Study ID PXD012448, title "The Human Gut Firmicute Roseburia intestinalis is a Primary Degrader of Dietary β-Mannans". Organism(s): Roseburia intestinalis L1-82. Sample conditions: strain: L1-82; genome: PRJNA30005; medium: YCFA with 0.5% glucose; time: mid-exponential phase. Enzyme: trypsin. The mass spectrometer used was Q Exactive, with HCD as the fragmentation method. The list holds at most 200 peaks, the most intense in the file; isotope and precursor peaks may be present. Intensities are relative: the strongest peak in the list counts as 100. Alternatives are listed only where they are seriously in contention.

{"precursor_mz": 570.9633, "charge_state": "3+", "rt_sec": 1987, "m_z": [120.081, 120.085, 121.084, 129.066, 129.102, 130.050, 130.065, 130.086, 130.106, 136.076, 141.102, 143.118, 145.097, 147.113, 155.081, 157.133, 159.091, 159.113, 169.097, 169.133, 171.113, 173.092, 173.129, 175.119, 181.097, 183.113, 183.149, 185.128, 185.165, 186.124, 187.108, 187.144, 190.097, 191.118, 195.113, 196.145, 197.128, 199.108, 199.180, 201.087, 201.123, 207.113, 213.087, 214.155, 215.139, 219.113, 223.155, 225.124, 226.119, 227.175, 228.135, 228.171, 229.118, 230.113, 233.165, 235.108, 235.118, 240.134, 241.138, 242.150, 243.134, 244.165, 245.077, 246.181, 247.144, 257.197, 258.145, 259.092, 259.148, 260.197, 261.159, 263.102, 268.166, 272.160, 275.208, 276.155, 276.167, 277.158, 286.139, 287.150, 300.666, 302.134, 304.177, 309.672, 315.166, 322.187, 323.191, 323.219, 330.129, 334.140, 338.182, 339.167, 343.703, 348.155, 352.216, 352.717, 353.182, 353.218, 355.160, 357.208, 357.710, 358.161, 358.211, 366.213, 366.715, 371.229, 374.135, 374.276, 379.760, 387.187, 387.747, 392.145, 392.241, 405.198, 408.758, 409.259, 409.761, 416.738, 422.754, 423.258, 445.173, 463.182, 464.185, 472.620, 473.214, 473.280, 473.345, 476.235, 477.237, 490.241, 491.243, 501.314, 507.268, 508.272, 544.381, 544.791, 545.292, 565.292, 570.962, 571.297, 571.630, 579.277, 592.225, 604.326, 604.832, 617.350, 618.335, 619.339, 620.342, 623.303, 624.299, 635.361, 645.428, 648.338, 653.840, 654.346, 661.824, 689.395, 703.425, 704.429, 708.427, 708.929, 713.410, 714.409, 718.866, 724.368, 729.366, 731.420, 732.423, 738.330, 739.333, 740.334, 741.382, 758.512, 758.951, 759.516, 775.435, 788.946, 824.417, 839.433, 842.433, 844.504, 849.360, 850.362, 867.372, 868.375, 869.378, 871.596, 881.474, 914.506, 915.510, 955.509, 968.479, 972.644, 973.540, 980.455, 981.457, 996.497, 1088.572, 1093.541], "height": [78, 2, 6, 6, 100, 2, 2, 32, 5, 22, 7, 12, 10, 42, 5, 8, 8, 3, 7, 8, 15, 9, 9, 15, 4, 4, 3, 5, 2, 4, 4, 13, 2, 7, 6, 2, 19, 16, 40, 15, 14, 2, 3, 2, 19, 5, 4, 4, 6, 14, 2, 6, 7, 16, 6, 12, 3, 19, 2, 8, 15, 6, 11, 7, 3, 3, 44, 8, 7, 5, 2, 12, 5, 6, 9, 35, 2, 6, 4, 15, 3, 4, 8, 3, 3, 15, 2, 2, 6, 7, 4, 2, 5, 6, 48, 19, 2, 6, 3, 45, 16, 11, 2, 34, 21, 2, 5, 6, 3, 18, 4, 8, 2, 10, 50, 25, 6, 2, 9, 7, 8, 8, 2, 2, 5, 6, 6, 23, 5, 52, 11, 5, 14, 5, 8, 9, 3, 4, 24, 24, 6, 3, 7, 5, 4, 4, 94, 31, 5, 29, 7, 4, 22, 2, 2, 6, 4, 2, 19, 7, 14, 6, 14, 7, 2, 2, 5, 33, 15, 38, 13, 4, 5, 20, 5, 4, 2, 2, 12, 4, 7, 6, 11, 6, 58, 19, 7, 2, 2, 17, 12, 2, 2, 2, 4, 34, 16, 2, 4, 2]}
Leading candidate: FRADKIIEDFAEEK
Chance of being right: 0.99
Modifications: none | Measured neutral mass: 1709.868 Da | Order taken from the database: F1-R2, A3-D4
Ion assignments: 120.081 F immonium, 121.084 F immonium M+1, 129.102 y1-H2O, 130.086 y1-NH3, 147.113 y1, 173.092 int(AE-CO), 191.118 int(FA-CO), 199.180 int(II-CO), 201.087 int(AE), 215.139 int(IE-CO), 219.113 int(FA), 225.124 int(IE-H2O), 227.175 int(II), 235.108 int(DF-CO), 243.134 int(IE), 245.077 int(ED), 258.145 y2-H2O, 259.092 int(EE), 259.148 y2-H2O M+1, 263.102 int(DF), 276.155 y2, 277.158 y2 M+1, 287.150 b2-NH3, 300.666 b5-H2O++, 304.177 b2, 309.672 b5++, 315.166 int(ADK), 330.129 int(AEE), 334.140 int(DFA), 348.155 int(FAE), 358.161 int(IED), 366.213 b6++, 366.715 b6++ M+1, 374.135 int(EDF-H2O), 387.187 y3-H2O, 392.145 int(EDF), 405.198 y3, 422.754 b7++, 423.258 b7++ M+1, 463.182 int(EDFA), 464.185 int(EDFA) M+1, 473.214 b4-NH3, 476.235 y4, 477.237 y4 M+1, 490.241 b4, 491.243 b4 M+1, 544.791 b9++, 545.292 b9++ M+1, 570.962 p+++, 571.297 p+++ M+1, 571.630 p+++ M+2, 618.335 b5, 619.339 b5 M+1, 620.342 b5 M+2, 623.303 y5, 653.840 b11++, 703.425 a6, 704.429 a6 M+1, 713.410 b6-H2O, 714.409 b6-H2O M+1, 731.420 b6, 732.423 b6 M+1, 738.330 y6, 739.333 y6 M+1, 740.334 y6 M+2, 844.504 b7, 849.360 y7-H2O, 850.362 y7-H2O M+1, 867.372 y7, 868.375 y7 M+1, 869.378 y7 M+2, 973.540 b8, 980.455 y8, 981.457 y8 M+1, 1088.572 b9, 1093.541 y9
Likely also present: VPTPTGSTTILTAVVKK (3+, m/z 571.68): 197.128 b2, 275.208 y2, 374.276 y3, 473.345 y4, 544.381 y5, 645.428 y6, 741.382 b8, 758.512 y7, 871.596 y8, 955.509 b10, 972.644 y9